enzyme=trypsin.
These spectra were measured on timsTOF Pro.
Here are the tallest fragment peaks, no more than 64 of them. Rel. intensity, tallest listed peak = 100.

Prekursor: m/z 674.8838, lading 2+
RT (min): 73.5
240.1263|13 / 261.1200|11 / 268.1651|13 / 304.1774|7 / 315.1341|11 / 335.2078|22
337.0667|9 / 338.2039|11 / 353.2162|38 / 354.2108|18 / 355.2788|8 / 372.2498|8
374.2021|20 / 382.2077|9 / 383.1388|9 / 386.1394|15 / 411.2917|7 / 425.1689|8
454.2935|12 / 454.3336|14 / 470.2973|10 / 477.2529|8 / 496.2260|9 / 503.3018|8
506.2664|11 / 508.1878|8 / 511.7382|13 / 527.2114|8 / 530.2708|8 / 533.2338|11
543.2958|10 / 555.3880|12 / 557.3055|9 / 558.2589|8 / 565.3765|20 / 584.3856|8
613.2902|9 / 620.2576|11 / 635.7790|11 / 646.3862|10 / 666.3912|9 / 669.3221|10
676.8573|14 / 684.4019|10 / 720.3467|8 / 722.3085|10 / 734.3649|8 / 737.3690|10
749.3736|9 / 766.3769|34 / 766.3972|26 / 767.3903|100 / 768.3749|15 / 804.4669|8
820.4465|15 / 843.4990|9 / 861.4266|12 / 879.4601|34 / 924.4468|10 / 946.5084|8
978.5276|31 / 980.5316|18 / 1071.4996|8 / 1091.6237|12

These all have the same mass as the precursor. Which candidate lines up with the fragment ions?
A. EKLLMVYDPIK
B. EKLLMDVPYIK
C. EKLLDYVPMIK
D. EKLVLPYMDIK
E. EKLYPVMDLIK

Answer: D
Count of matched b and y ions: 2 for A, 2 for B, 2 for C, 8 for D and 2 for E.

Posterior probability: 0.99
Peak identities: 353.2162 b3-H2O; 470.2973 b4; 506.2664 y4; 565.3765 b5-H2O; 669.3221 y5; 766.3769 y6; 843.4990 b7; 879.4601 y7; 978.5276 y8; 1091.6237 y9